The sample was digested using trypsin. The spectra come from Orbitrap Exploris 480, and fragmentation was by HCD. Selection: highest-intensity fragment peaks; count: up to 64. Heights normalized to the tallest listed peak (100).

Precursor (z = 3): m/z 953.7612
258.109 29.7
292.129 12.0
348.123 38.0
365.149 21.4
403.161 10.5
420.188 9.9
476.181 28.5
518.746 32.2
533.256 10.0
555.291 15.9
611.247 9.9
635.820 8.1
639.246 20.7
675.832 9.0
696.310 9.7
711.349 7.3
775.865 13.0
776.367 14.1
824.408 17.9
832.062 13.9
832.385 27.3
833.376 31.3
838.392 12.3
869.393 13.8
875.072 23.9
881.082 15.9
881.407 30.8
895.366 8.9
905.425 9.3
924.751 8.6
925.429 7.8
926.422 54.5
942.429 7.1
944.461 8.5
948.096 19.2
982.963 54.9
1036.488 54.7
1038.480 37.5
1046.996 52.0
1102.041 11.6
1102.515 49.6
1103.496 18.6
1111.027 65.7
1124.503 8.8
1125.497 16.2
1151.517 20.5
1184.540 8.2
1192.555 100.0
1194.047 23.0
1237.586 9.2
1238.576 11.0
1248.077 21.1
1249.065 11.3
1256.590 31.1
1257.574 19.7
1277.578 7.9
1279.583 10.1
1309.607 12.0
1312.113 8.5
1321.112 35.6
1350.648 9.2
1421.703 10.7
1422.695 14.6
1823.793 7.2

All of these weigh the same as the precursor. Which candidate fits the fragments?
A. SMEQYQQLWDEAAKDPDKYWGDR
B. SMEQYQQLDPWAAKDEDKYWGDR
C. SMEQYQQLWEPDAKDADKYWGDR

SMEQYQQLWDEAAKDPDKYWGDR, choice A. In terms of matched b and y ions, the counts are 24 for A, 14 for B and 16 for C.

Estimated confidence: 99%
Fragment annotation:
533.26  y4
696.31  y5
824.41  y6
1036.49  y8
518.75  y8(2+)
1151.52  y9
1350.65  y11
675.83  y11(2+)
1421.70  y12
711.35  y12(2+)
775.87  y13(2+)
833.38  y14(2+)
926.42  y15(2+)
982.96  y16(2+)
1047.00  y17(2+)
1111.03  y18(2+)
1192.56  y19(2+)
1256.59  y20(2+)
1321.11  y21(2+)
924.75  y22(3+)
348.12  b3
476.18  b4
639.25  b5
895.37  b7
1823.79  b15
1038.48  y17-NH3(2+)
1102.52  y18-NH3(2+)
1312.11  y21-H2O(2+)
1248.08  b20-H2O(2+)
611.25  a5
948.10  p-NH3(3+)
258.11  int(EQ)
292.13  int(QY)
420.19  int(QYQ)
776.37  y13(2+) isotope
1422.70  y12 isotope